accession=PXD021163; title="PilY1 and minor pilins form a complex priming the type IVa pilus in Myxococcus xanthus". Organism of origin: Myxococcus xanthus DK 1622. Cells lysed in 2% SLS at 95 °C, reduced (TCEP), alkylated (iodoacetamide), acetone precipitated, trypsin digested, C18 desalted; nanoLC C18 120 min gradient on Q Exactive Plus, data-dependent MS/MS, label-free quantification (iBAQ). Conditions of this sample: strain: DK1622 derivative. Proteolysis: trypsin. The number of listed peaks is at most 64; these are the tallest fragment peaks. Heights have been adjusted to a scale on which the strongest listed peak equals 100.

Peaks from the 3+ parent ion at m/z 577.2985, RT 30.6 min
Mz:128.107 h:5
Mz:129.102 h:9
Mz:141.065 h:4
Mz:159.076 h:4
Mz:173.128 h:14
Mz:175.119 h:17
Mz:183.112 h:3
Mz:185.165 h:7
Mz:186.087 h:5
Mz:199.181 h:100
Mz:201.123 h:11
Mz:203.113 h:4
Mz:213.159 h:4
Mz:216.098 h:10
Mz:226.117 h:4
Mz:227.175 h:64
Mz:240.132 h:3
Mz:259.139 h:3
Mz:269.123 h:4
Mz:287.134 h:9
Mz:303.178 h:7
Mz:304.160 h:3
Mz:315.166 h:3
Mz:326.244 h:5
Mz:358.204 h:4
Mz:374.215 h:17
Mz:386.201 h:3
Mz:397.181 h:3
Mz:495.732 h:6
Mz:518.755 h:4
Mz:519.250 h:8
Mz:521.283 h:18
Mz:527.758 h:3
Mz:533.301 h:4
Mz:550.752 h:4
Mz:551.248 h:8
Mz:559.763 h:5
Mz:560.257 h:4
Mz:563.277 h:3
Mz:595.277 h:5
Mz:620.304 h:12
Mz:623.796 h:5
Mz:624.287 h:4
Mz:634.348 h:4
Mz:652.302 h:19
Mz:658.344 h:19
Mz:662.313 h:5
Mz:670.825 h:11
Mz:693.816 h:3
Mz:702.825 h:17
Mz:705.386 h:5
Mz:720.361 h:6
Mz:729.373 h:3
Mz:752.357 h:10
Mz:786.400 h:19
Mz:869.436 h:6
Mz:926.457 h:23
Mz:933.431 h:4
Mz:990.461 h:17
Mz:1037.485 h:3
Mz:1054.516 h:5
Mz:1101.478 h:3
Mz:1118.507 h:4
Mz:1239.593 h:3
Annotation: y1 at 175.12, y2 at 303.18, y3 at 374.22, y4 at 521.28, y5 at 658.34, y6 at 729.37, y7 at 786.40, y8 at 933.43, y9 at 990.46, y9 2+ at 495.73, y10 at 1118.51, y10 2+ at 559.76, y11 2+ at 595.28, y12 2+ at 623.80, y13 2+ at 652.30, y14 2+ at 702.83, y15 2+ at 752.36, b2 at 227.18, b3 at 326.24, y8-CH4SO at 869.44, y9-CH4SO at 926.46, y10-CH4SO at 1054.52, y10-NH3 at 1101.48, y10-CH4SO 2+ at 527.76, y10-NH3 2+ at 551.25, y11-CH4SO 2+ at 563.28, y13-CH4SO at 1239.59, y13-CH4SO 2+ at 620.30, y14-CH4SO 2+ at 670.83, y14-H2O 2+ at 693.82, y15-CH4SO 2+ at 720.36, a2 at 199.18, internal-TG-H2O at 141.07, internal-TG at 159.08, internal-VT-CO at 173.13, internal-VT-H2O at 183.11, internal-IV-CO at 185.17, internal-QG at 186.09, internal-VT at 201.12, internal-IV at 213.16, internal-TGG at 216.10, internal-TGGA at 287.13, internal-VTGG at 315.17
ID: IIVTGGAQGM[+15.9949]GAHFAQR (confident, 99%)
Chemical formula: C74H120N24O22S | Theoretical neutral mass: 1728.8730 Da | Bond coverage: 15 of 16 | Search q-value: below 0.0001 | Source protein: Oxidoreductase, short chain dehydrogenase/reductase family (MXAN_0211, Q1DFT0) | Protein positions: 8-24 | Species: Myxococcus xanthus | Observed mass: 1728.874 Da | Order not shown by the fragments: none